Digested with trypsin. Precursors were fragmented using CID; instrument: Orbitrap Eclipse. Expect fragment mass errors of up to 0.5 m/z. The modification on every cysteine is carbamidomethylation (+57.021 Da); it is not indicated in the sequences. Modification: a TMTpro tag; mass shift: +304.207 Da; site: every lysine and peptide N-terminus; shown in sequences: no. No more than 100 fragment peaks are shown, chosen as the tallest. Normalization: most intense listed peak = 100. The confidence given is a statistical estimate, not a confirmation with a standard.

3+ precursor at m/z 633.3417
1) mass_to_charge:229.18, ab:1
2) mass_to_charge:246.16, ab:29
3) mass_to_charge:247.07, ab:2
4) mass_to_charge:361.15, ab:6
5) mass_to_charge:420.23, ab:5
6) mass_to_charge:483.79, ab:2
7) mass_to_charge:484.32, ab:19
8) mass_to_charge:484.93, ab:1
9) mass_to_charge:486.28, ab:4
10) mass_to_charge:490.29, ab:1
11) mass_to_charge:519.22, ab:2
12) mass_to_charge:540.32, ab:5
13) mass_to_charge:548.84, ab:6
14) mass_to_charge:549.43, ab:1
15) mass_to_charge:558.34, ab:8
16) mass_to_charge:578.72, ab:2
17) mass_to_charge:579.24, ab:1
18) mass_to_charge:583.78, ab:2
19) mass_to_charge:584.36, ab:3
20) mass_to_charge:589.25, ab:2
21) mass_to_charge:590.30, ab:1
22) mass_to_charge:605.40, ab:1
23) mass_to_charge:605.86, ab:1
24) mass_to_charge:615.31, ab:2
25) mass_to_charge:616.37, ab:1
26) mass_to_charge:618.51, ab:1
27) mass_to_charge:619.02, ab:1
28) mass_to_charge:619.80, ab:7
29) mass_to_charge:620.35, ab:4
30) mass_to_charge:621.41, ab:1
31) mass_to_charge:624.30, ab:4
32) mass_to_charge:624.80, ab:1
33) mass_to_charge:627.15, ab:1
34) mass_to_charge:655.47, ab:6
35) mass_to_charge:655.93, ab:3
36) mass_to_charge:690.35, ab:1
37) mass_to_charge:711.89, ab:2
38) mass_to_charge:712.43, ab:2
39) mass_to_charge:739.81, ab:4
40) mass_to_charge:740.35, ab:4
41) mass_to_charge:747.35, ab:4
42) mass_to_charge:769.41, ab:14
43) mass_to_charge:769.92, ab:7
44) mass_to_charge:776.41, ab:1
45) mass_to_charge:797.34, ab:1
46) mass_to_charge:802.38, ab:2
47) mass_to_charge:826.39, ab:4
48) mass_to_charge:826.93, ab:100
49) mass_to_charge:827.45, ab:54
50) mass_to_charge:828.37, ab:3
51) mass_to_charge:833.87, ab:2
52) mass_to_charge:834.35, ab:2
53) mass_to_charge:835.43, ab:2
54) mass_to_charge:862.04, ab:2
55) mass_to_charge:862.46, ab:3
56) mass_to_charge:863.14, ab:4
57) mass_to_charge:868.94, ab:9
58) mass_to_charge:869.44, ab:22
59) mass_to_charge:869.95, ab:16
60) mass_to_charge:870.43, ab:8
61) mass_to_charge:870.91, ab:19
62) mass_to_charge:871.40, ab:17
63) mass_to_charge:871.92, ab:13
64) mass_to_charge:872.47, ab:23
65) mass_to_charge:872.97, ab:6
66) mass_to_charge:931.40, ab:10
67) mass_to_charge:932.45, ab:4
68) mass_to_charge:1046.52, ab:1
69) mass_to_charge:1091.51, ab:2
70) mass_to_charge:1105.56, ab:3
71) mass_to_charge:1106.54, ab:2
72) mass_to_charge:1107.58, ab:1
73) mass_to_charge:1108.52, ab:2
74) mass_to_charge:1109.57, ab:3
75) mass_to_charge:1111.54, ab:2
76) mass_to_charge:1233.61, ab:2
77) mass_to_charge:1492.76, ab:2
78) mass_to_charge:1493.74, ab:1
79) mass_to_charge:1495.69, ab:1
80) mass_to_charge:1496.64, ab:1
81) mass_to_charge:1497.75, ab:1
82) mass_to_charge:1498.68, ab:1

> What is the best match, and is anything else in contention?
DKDEAAALDDAR
Confidence in the match: 0.99

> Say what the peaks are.
246.16 y2, 361.15 y3, 420.23 b1, 484.32 b3^2+, 548.84 b4^2+, 584.36 b5^2+, 619.80 b6^2+, 655.47 b7^2+, 711.89 b8^2+, 739.81 y11^2+, 769.41 b9^2+, 802.38 y8, 826.93 b10^2+, 862.46 b11^2+, 931.40 y9, 932.45 y9 isotope

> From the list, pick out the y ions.
y2, y3, y8, y9 and y11.